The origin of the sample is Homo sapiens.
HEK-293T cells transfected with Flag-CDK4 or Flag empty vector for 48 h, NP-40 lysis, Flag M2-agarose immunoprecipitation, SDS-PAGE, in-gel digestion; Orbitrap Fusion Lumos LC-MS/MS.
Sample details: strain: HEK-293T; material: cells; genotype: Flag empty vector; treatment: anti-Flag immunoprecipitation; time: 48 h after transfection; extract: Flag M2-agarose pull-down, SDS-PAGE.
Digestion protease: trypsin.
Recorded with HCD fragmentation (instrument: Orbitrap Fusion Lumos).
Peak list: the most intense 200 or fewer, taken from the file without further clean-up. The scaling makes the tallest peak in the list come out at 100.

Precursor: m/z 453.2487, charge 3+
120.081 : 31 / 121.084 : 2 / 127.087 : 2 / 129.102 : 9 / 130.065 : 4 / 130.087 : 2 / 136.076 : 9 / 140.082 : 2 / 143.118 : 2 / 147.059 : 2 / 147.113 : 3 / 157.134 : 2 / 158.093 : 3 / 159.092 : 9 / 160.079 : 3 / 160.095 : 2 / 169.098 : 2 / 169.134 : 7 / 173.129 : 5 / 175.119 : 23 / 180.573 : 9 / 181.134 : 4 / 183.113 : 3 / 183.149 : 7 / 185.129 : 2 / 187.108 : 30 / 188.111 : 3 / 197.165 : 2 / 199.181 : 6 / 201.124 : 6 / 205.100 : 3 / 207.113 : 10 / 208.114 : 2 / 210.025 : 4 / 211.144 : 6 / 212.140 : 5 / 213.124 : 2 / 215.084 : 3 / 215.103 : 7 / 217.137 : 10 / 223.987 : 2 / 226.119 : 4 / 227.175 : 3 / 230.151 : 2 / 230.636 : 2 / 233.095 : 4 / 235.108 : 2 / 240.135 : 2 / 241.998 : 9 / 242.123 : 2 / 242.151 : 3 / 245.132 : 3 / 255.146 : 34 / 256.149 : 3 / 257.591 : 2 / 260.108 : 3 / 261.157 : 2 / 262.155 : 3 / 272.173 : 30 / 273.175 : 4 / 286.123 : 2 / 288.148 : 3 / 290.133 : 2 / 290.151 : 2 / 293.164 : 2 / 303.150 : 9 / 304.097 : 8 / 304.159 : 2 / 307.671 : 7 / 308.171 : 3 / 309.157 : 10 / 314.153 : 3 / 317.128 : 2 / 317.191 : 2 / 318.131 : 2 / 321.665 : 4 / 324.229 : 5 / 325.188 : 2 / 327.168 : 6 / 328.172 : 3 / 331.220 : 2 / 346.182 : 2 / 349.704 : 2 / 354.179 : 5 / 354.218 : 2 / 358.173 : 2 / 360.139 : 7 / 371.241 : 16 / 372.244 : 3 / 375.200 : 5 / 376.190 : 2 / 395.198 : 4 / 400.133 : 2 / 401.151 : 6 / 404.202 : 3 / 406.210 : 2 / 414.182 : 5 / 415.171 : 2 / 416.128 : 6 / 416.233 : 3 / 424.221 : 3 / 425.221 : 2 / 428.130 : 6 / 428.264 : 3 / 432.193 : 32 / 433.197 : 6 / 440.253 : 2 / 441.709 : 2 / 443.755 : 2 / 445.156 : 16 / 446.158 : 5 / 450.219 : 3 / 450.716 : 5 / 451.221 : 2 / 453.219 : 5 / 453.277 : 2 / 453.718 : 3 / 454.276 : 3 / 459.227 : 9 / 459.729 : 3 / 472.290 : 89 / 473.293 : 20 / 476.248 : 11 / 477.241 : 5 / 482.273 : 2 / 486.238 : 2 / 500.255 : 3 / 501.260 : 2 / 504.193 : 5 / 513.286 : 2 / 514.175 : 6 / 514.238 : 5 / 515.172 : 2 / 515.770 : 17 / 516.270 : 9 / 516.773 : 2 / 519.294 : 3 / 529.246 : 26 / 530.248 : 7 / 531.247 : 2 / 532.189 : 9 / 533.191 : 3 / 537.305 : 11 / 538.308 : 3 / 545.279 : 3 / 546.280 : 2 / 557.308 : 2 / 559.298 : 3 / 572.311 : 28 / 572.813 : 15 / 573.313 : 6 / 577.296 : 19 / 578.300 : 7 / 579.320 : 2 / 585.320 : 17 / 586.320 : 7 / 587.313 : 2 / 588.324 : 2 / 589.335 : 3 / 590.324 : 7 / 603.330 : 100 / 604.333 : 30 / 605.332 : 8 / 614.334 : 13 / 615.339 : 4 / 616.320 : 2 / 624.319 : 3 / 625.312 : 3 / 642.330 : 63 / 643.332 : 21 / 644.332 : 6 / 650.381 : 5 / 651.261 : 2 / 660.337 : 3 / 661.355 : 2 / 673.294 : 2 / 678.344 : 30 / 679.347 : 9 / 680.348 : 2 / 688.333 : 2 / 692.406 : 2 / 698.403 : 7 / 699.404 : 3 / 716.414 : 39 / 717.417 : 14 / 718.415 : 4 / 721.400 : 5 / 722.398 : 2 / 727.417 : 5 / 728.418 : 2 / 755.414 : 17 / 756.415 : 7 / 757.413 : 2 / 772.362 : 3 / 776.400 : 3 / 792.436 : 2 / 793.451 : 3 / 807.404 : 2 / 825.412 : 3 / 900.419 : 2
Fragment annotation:
m/z 158.093: y1-NH3
m/z 173.129: int. TV-CO
m/z 175.119: y1
m/z 183.113: int. TV-H2O
m/z 183.149: int. PI-CO
m/z 199.181: int. II-CO
m/z 201.124: int. TV
m/z 205.100: int. MT-CO
m/z 211.144: int. PI
m/z 215.084: int. MT-H2O
m/z 217.137: int. IM-CO
m/z 227.175: int. II
m/z 233.095: int. MT
m/z 245.132: int. IM
m/z 255.146: y2-NH3
m/z 256.149: y2-NH3 M+1
m/z 272.173: y2
m/z 273.175: y2 M+1
m/z 286.123: b2-NH3
m/z 293.164: y5-H2O++
m/z 303.150: b2
m/z 304.097: int. C(+71.04)E
m/z 321.665: b5++
m/z 324.229: int. PII
m/z 328.172: int. IMT-H2O
m/z 346.182: int. IMT
m/z 349.704: y6-H2O++
m/z 354.218: y3-NH3
m/z 371.241: y3
m/z 372.244: y3 M+1
m/z 401.151: int. C(+71.04)EP
m/z 414.182: b3-H2O
m/z 432.193: b3
m/z 433.197: b3 M+1
m/z 454.276: y4-H2O
m/z 472.290: y4
m/z 473.293: y4 M+1
m/z 514.238: int. C(+71.04)EPI
m/z 519.294: y9-H2O++
m/z 529.246: b4
m/z 530.248: b4 M+1
m/z 531.247: b4 M+2
m/z 585.320: y5-H2O
m/z 586.320: y5-H2O M+1
m/z 603.330: y5
m/z 604.333: y5 M+1
m/z 605.332: y5 M+2
m/z 614.334: a5
m/z 615.339: a5 M+1
m/z 624.319: b5-H2O
m/z 642.330: b5
m/z 643.332: b5 M+1
m/z 644.332: b5 M+2
m/z 698.403: y6-H2O
m/z 699.404: y6-H2O M+1
m/z 716.414: y6
m/z 717.417: y6 M+1
m/z 718.415: y6 M+2
m/z 727.417: a6
m/z 728.418: a6 M+1
m/z 755.414: b6
m/z 756.415: b6 M+1
m/z 757.413: b6 M+2
Candidate: KC(+71.04)EPIIMTVPR, probability 75%
Measured neutral mass: 1356.724 Da